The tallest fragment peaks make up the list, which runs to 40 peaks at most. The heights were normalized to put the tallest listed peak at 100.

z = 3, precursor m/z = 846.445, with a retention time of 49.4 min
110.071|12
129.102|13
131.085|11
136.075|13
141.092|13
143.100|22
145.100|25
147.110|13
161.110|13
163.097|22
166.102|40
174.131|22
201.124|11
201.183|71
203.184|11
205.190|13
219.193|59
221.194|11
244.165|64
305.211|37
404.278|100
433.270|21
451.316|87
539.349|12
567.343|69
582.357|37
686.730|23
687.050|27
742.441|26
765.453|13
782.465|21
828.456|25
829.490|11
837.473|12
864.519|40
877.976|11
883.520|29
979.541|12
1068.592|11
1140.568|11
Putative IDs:
  [+304.2054]-VYPTVN[+0.9840]C[+58.0055]QSLGQTSLMK[+304.2054] picked at isotope +1, probability 0.90
Source protein: Thiol proteinase inhibitor (KNG1, A0A140T8C8)
Protein positions: 356-372
Fragment annotation: 451.316 = y1 | 582.357 = y2 | 782.465 = y4 | 883.520 = y5 | 1068.592 = y7 | 404.278 = b1 | 567.343 = b2 | 765.453 = b4 | 864.519 = b5 | 979.541 = b6 | 1140.568 = b7 | 539.349 = a2 | 201.124 = int TV | 136.075 = Imm-Y | 305.211 = intact tag

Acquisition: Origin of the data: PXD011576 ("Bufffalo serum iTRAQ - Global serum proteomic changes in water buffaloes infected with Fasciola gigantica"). The sample derives from Bos taurus. Sample details: material: serum; extract: abundant protein depletion (ProteoMiner), tryptic peptides. The digest was prepared with trypsin. Fragmentation was carried out by HCD, with LTQ Orbitrap as the instrument.